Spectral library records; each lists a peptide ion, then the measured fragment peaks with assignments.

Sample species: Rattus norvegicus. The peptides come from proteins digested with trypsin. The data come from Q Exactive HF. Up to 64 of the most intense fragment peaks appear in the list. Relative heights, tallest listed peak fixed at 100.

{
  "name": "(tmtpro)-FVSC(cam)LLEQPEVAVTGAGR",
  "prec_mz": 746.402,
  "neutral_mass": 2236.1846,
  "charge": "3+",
  "x": [110.071,120.081,136.076,175.119,199.108,212.103,215.139,227.103,230.170,240.098,243.134,305.214,323.225,326.171,360.199,388.288,397.208,418.299,451.320,452.283,461.247,533.325,548.373,551.351,560.315,620.373,631.352,638.383,653.395,662.368,689.394,707.405,730.421,767.438,770.419,776.411,780.403,797.412,798.414,820.489,845.432,859.463,863.443,883.504,910.498,911.498,914.506,916.468,934.480,956.516,1024.583,1053.553,1066.564,1067.550,1081.549,1084.575,1153.625,1178.580,1193.631,1196.594,1213.617,1281.684,1326.703,2389.211],
  "y": [6,19,4,3,5,3,3,11,3,4,5,5,4,5,4,3,4,3,12,13,10,4,7,16,9,8,19,10,6,4,8,22,18,6,6,4,11,3,46,10,14,10,7,7,3,47,5,7,15,100,13,2,8,9,9,13,11,4,2,3,12,5,3,3],
  "ann": ["","Imm-F","","y1","int. PE-CO","","int. LE-CO","int. PE","","","int. LE","intact tag","","int. PEV","y4","","int. PEVA","","","b1","y5","","","b2","y6","b3-H2O","y7","b3","","","","","y8","","a4","","b4-H2O","","b4","","","y9","","a5","","b5","","","","y10","b6","","y11-H2O","y11-NH3","","y11","b7","","","y12-NH3","y12","b8","y13",""]
}
Reliability: firm